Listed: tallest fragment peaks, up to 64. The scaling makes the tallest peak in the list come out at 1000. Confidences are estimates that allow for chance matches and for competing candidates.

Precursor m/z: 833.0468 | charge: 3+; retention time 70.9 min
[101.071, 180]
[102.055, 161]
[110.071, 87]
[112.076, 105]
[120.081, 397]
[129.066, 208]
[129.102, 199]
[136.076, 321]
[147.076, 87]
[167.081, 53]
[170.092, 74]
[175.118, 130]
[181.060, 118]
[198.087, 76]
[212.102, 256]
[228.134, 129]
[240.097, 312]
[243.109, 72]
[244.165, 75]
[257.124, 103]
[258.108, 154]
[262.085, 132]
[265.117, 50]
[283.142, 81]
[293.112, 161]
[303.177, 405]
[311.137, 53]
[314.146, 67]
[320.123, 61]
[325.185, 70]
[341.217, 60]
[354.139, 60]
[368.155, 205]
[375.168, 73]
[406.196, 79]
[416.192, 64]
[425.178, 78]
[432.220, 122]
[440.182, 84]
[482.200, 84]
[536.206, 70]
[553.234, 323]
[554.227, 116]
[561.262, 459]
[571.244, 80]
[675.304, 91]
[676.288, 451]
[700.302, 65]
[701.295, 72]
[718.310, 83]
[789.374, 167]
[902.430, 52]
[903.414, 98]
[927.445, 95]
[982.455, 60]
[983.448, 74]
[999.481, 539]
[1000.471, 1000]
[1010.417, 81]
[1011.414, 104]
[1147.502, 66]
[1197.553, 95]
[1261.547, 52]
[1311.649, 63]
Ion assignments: 101.07 = imm. Q, 102.06 = a1, 120.08 = imm. F, 136.08 = imm. Y, 175.12 = y1, 212.10 = int PN, 228.13 = int LN, 240.10 = b2-H2O, 243.11 = int QN, 257.12 = int QQ, 258.11 = b2, 262.09 = int NM[Oxidation], 265.12 = int YE-CO, 283.14 = int FY-CO, 293.11 = int YE, 303.18 = y2, 311.14 = int FY, 314.15 = int QNA, 325.19 = int PNL, 341.22 = int ILN, 368.16 = b3-H2O, 375.17 = int LNM[Oxidation], 406.20 = int YEI, 432.22 = y3, 440.18 = int FYE, 482.20 = b4-H2O, 553.23 = b5-H2O, 561.26 = y4, 571.24 = b5, 676.29 = y5, 700.30 = b6-H2O, 701.30 = b6-NH3, 718.31 = b6, 789.37 = y6, 903.41 = y7, 982.46 = y8-H2O, 983.45 = y8-NH3, 1000.47 = y8, 1010.42 = b8, 1147.50 = y9, 1197.55 = y10-CH4SO, 1261.55 = y10
Candidate peptides: {"EQQNAFYEILNM[Oxidation]PNLN[Deamidated]EEQR": "99%"}
Mods: oxidation on M12 and deamidation on N16 | Formula: C106H161N29O39S | Calculated mass: 2496.1227 Da | Precursor error: -1.7 ppm | Explained intensity: 74% | Backbone bonds with an ion: 14 of 19 | Protein: Immunoglobulin G-binding protein A (spa, P38507) | Neutral mass: 2496.119 Da | Stretches of unproven order: E1-Q2, Q3-A5, Y7-E8

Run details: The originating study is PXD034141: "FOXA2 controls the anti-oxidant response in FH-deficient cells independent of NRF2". The material is from Mus musculus. Conditions of this sample: strain: Fh1-/- clone 1 cell line; material: cells; genotype: Fh1 knockout; treatment: normal IgG pull-down; time: 48 hours culture; extract: RIME immunoprecipitation, on-bead tryptic digest. Protein cleavage by trypsin. For these measurements the instrument was Q Exactive HF and fragmentation was done by HCD.